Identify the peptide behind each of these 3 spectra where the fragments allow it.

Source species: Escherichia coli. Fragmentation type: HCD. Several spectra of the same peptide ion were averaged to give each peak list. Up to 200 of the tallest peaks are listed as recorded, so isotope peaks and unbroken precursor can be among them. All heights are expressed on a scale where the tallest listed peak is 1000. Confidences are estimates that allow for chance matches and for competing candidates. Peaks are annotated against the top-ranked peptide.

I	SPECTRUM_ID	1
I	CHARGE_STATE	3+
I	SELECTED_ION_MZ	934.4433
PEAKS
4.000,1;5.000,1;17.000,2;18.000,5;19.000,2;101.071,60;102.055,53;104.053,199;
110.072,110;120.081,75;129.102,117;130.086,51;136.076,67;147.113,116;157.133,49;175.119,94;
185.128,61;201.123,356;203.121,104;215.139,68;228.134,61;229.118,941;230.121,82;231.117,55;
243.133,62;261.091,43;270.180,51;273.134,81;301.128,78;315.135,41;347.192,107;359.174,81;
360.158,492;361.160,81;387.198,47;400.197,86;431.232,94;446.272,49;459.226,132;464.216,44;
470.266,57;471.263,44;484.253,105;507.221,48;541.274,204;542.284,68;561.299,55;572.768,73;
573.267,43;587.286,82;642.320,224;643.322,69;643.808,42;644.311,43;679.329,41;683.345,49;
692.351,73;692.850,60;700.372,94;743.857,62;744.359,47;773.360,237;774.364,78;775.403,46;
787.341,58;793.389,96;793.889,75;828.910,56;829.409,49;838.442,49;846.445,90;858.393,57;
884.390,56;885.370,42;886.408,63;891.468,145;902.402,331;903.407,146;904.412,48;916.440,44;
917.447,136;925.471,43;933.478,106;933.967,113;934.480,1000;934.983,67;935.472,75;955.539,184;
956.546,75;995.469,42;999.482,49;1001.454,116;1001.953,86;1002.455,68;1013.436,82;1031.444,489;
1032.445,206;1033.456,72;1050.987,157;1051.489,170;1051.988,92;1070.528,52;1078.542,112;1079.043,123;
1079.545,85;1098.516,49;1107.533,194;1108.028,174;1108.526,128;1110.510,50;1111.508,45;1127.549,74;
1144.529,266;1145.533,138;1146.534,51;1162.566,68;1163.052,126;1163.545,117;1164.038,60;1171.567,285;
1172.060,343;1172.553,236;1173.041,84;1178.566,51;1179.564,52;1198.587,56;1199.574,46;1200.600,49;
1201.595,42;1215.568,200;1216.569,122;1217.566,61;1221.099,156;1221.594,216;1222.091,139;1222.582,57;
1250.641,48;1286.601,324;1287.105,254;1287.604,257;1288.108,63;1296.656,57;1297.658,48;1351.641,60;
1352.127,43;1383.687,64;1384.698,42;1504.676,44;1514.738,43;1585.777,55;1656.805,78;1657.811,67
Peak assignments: 147.11 y1, 347.19 y3, 484.25 y4, 541.27 y5, 642.32 y6, 773.36 y7, 902.40 y8, 1031.44 y9, 1144.53 y10, 572.77 y10(2+), 1215.57 y11, 1286.60 y12, 643.81 y12(2+), 1504.68 y14, 1001.45 y18(2+), 1050.99 y19(2+), 1107.53 y20(2+), 858.39 y23(3+), 229.12 b2, 360.16 b3, 459.23 b4, 129.10 y1-H2O, 130.09 y1-NH3, 884.39 y8-H2O, 885.37 y8-NH3, 1013.44 y9-H2O, 507.22 y9-H2O(2+), 1098.52 y20-H2O(2+), 1163.05 y21-H2O(2+), 683.35 b6-H2O, 201.12 a2, 431.23 a4, 157.13 int(AL-CO), 185.13 int(AL), 203.12 int(MV-CO), 215.14 int(Q(deam)I-CO), 231.12 int(MV), 243.13 int(Q(deam)I), 261.09 int(EM), 102.06 imm E, 104.05 imm M, 110.07 imm H, 230.12 b2 isotope, 361.16 b3 isotope, 542.28 y5 isotope, 573.27 y10(2+) isotope, 643.32 y6 isotope, 644.31 y12(2+) isotope, 774.36 y7 isotope, 903.41 y8 isotope, 904.41 y8 2nd isotope, 1001.95 y18(2+) isotope, 1002.46 y18(2+) 2nd isotope, 1032.45 y9 isotope, 1033.46 y9 2nd isotope, 1051.49 y19(2+) isotope, 1051.99 y19(2+) 2nd isotope, 1108.03 y20(2+) isotope, 1108.53 y20(2+) 2nd isotope, 1145.53 y10 isotope, 1146.53 y10 2nd isotope, 1163.55 y21-H2O(2+) isotope, 1164.04 y21-H2O(2+) 2nd isotope, 1216.57 y11 isotope, 1217.57 y11 2nd isotope, 1287.60 y12 isotope
Possible identities:
1) VEMVQ(deam)IVRPEDSMAALEEMTGHAEK [65%]
2) VEMVQIVR(cit)PEDSMAALEEMTGHAEK [35%]
The site of the modification is ambiguous.
Species: Escherichia coli

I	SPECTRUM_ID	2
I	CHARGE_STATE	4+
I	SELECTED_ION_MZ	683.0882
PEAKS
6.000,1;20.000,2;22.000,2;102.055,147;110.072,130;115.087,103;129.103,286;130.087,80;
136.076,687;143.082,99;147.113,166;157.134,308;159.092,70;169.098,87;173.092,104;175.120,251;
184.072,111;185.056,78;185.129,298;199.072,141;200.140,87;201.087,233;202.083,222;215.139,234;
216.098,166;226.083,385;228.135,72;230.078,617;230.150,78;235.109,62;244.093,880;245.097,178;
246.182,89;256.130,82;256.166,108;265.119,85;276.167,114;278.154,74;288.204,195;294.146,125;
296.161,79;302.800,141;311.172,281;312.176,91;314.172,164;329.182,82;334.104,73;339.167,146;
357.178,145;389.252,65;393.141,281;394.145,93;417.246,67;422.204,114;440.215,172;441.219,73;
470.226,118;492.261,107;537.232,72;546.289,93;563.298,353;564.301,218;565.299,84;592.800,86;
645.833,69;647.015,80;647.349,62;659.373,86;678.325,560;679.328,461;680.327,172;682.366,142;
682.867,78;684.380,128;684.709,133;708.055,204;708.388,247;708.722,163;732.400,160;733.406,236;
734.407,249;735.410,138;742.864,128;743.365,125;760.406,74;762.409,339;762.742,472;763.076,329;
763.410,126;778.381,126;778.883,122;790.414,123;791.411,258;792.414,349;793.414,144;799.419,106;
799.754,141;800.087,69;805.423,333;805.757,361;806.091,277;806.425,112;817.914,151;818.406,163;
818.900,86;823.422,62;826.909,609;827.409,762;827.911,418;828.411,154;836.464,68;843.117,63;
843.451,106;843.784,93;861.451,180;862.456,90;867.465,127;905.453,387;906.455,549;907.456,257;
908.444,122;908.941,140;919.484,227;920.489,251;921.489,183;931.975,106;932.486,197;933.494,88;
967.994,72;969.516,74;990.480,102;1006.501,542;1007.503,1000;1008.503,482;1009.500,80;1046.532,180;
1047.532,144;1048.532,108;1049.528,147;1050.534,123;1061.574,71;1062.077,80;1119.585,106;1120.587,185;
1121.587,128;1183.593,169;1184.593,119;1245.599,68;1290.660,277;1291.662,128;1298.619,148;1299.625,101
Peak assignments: 175.12 y1, 288.20 y2, 417.25 y3, 546.29 y4, 659.37 y5, 790.41 y6, 861.45 y7, 932.49 y8, 1046.53 y9, 1183.59 y10, 1298.62 y11, 742.86 y13(2+), 778.38 y14(2+), 826.91 y15(2+), 908.44 y16(2+), 102.06 imm E, 110.07 imm H, 136.08 imm Y, 743.37 y13(2+) isotope, 778.88 y14(2+) isotope, 827.41 y15(2+) isotope, 827.91 y15(2+) 2nd isotope, 828.41 y15(2+) 3rd isotope, 862.46 y7 isotope, 908.94 y16(2+) isotope, 933.49 y8 isotope, 1047.53 y9 isotope, 1048.53 y9 2nd isotope, 1184.59 y10 isotope, 1299.63 y11 isotope
Possible identities:
1) NVKSQKNDYPASVDHNAAMIEELR [99%]

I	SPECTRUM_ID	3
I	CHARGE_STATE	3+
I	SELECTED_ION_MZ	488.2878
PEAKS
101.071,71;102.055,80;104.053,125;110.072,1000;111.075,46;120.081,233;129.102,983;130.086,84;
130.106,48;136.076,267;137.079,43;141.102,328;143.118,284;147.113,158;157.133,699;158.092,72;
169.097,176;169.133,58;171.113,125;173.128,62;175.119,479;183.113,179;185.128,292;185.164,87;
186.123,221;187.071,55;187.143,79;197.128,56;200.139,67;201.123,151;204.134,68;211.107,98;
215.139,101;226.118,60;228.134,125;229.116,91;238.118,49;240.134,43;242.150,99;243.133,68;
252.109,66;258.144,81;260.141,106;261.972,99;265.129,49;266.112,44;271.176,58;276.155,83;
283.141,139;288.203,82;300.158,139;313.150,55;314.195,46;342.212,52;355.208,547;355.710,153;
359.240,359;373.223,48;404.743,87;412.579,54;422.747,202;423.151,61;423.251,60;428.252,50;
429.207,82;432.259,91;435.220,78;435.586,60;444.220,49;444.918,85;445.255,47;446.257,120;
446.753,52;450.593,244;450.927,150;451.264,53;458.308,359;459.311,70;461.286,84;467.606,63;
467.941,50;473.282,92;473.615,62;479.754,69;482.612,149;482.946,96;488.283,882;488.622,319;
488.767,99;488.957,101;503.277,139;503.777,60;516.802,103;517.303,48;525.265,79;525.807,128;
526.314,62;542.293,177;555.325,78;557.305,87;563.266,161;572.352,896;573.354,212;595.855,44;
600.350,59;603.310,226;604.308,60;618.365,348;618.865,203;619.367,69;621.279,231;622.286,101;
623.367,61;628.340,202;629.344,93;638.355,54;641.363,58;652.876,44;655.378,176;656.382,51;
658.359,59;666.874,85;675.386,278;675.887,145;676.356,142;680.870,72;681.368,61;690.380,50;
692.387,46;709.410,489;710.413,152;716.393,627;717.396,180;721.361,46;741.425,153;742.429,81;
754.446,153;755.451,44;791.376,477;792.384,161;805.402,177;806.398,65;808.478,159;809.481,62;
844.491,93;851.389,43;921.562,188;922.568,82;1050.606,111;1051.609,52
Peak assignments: 175.12 y1, 288.20 y2, 359.24 y3, 458.31 y4, 572.35 y5, 709.41 y6, 355.21 y6(2+), 808.48 y7, 404.74 y7(2+), 921.56 y8, 461.29 y8(2+), 1050.61 y9, 525.81 y9(2+), 618.37 y10(2+), 412.58 y10(3+), 675.39 y11(2+), 450.59 y11(3+), 228.13 b2, 542.29 b4, 655.38 b5, 754.45 b6, 446.26 b7(2+), 503.28 b8(2+), 158.09 y1-NH3, 271.18 y2-NH3, 342.21 y3-NH3, 555.33 y5-NH3, 692.39 y6-NH3, 516.80 y9-H2O(2+), 666.87 y11-NH3(2+), 211.11 b2-NH3, 525.27 b4-NH3, 638.36 b5-NH3, 200.14 a2, 482.61 parent-NH3(3+), 488.28 parent(3+), 143.12 int(VA-CO), 157.13 int(AL-CO), 171.11 int(VA), 185.13 int(AL), 215.14 int(EL-CO), 243.13 int(EL), 252.11 int(HN), 428.25 int(K(cam)EL), 429.21 int(NK(cam)E), 102.06 imm E, 110.07 imm H, 111.08 imm H isotope, 355.71 y6(2+) isotope, 446.75 b7(2+) isotope, 450.93 y11(3+) isotope, 451.26 y11(3+) 2nd isotope, 459.31 y4 isotope, 482.95 parent-NH3(3+) isotope, 488.62 parent(3+) isotope, 488.96 parent(3+) 2nd isotope, 503.78 b8(2+) isotope, 517.30 y9-H2O(2+) isotope, 526.31 y9(2+) isotope, 573.35 y5 isotope, 618.87 y10(2+) isotope, 619.37 y10(2+) 2nd isotope, 656.38 b5 isotope, 675.89 y11(2+) isotope, 710.41 y6 isotope, 755.45 b6 isotope, 809.48 y7 isotope, 922.57 y8 isotope, 1051.61 y9 isotope
Possible identities:
1) LNK(cam)ELVHNVALR [95%]
Species: Escherichia coli